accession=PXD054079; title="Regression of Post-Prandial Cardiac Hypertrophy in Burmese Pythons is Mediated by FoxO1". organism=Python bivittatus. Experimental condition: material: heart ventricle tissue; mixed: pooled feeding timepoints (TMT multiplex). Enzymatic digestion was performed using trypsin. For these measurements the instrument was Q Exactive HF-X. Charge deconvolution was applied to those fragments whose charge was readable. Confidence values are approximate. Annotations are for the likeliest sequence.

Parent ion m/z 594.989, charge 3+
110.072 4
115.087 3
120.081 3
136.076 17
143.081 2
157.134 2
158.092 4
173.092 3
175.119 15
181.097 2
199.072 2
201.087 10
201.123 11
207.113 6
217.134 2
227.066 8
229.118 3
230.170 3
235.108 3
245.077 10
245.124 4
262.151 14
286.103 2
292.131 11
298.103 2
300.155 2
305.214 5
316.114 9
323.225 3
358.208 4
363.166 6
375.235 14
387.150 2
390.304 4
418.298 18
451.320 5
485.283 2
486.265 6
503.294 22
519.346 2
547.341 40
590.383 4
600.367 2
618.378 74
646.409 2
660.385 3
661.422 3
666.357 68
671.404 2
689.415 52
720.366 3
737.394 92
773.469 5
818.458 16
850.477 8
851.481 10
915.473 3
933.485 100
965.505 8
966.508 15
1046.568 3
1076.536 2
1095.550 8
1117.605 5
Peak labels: {"y1 +R": 175.119, "y2 +S": 262.151, "y3 +L": 375.235, "y4 +Q": 503.294, "y5 +Y": 666.357, "y6 +A": 737.394, "y7 +I": 850.477, "y8 +D": 965.505, "b1 +[TMTpro]-L": 418.298, "b2 +E": 547.341, "b3 +A": 618.378, "b4 +A": 689.415, "b5 +E": 818.458, "b6 +D": 933.485, "b7 +I": 1046.568, "b8 +A": 1117.605, "y1-NH3": 158.092, "y2-NH3": 245.124, "y3-NH3": 358.208, "y4-H2O": 485.283, "y4-NH3": 486.265, "y6-NH3": 720.366, "y9-H2O": 1076.536, "b3-H2O": 600.367, "b4-H2O": 671.404, "b6-H2O": 915.473, "a1": 390.304, "a2": 519.346, "a3": 590.383, "a4": 661.422, "int AA-CO": 115.087, "int AA": 143.081, "int EA-CO": 173.092, "int EA": 201.087, "int LS": 201.123, "int AY-CO": 207.113, "int ED-H2O": 227.066, "int DI": 229.118, "int AY": 235.108, "int ED": 245.077, "int YQ": 292.131, "int AED-H2O": 298.103, "int DIA": 300.155, "int AED": 316.114, "int AYQ": 363.166, "int AAED": 387.150, "immonium Y": 136.076, "tag ion": 305.214}
Potential peptides:
#1 [TMTpro]-LEAAEDIAYQLSR: 99%
Modified residues: a TMTpro tag on the N-terminus
Chemical formula: C72[13C]7H128N18[15N]2O26
Theoretical neutral mass: 1781.9484 Da
Bond coverage: 12 of 12
Precursor neutral mass: 1781.945 Da
Order not fixed by the main ion series: none